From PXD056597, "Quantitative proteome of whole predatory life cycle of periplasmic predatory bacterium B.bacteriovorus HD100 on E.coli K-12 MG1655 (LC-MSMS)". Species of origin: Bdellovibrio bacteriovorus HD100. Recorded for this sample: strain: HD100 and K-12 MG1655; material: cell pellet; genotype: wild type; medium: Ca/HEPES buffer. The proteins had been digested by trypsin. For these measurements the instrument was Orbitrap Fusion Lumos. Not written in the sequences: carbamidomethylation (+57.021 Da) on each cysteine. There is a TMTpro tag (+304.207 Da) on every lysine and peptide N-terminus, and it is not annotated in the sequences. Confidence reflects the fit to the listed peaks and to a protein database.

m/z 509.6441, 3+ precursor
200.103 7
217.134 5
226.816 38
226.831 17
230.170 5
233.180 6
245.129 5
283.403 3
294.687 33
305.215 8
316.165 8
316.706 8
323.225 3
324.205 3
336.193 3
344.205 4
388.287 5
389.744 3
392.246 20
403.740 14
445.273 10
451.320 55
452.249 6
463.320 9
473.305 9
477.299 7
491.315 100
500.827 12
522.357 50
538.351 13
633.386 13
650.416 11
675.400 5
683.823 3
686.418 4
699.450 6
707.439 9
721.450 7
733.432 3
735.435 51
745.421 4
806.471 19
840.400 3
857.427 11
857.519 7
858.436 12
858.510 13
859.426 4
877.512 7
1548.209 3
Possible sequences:
- SVPFAAQAK [0.99]
Modifications: only the fixed ones | Formula: C58[13C]14H117N13[15N]4O18 | Monoisotopic mass: 1525.9114 Da | Precursor error: -0.6 ppm | Matched intensity: 59% | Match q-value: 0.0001 | Residues the ladder does not order: P3-F4
Annotation:
451.320	y1
522.357	y2
650.416	y3
721.450	y4
392.246	b1
491.315	b2
735.435	b4
806.471	b5
877.512	b6
633.386	y3-NH3
473.305	b2-H2O
463.320	a2
707.439	a4
200.103	int(AQ)
217.134	int(PF-CO)
245.129	int(PF)
316.165	int(PFA)
305.215	intact tag